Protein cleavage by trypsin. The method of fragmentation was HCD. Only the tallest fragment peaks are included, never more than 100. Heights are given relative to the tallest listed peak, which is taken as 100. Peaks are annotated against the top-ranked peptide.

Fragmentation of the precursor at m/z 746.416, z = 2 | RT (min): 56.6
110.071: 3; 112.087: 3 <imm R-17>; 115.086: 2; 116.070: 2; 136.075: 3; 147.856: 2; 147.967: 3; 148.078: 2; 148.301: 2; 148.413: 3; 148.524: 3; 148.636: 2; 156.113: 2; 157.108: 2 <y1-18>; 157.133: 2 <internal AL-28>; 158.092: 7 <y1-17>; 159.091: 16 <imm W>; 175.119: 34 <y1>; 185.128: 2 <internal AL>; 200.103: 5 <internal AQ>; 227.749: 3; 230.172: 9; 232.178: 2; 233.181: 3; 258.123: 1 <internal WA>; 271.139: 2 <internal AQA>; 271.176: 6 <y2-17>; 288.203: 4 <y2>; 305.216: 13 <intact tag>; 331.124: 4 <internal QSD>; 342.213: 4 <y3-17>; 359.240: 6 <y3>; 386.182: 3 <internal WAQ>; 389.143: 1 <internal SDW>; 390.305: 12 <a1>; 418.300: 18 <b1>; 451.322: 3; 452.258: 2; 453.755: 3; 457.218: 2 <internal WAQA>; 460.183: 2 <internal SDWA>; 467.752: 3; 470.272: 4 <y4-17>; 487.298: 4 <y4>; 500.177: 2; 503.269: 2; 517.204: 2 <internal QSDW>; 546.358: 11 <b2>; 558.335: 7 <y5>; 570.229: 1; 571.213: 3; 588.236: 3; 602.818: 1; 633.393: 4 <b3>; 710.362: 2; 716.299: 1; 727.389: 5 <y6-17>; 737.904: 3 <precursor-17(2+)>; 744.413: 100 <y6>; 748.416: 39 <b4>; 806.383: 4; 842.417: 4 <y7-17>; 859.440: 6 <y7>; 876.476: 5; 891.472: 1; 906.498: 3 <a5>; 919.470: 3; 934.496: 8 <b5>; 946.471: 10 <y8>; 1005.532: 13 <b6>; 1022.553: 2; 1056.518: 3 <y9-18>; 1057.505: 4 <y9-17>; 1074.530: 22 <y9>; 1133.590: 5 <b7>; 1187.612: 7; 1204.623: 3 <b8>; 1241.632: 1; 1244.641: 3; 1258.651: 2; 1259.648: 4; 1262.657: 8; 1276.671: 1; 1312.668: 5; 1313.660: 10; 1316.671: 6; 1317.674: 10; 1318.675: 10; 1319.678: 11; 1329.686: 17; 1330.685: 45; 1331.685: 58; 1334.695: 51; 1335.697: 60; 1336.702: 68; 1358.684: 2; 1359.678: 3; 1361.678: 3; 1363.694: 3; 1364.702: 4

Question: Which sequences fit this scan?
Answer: (+304.21)-IQSDWAQALR (prob. 99%)

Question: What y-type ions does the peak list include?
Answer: y1, y2, y3, y4, y5, y6, y7, y8 and y9.

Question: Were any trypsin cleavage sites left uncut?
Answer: None.

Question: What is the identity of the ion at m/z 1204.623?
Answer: The peak at m/z 1204.623 is assigned to b8, which represents the first 8 residues (IQSDWAQA), charge 1+.

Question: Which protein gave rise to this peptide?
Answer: Proteasomal ATPase-associated factor 1 (PAAF1, Q9BRP4), residues 7 to 16.